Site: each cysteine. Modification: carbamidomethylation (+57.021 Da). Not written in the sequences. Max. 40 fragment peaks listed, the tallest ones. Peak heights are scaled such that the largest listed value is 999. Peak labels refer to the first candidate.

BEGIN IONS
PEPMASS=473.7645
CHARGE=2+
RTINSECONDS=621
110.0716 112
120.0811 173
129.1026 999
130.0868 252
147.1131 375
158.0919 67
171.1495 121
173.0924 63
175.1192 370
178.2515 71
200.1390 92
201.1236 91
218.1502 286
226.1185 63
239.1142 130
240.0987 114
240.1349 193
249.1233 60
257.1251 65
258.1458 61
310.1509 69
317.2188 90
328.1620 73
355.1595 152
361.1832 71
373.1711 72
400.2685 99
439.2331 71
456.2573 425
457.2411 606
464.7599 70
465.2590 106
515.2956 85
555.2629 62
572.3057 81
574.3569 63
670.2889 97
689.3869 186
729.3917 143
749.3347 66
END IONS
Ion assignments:
| m/z | ion |
|---|---|
| 147.1131 | y1 |
| 218.1502 | y2 |
| 317.2188 | y3 |
| 574.3569 | y6 |
| 689.3869 | y7 |
| 258.1458 | b2 |
| 373.1711 | b3 |
| 129.1026 | y1-18 |
| 130.0868 | y1-17 |
| 200.1390 | y2-18 |
| 201.1236 | y2-17 |
| 240.1349 | b2-18 |
| 355.1595 | b3-18 |
| 464.7599 | parent-18^2 |
Call: EKDASVVAK
Match probability: 99%
Modifications: none
Elemental formula: C40H71N11O15
Theoretical neutral mass: 945.5131 Da
Share of listed intensity explained: 46%
Backbone bonds with an ion: 5 of 8
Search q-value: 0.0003
Precursor neutral mass: 945.514 Da
Stretches of unproven order: E1-K2, A4-V6

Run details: Sample species: Moorella thermoacetica ATCC 39073. The sample: strain: ATCC 39073. Digested with trypsin. Fragmentation by HCD; spectra measured on Orbitrap Fusion Lumos.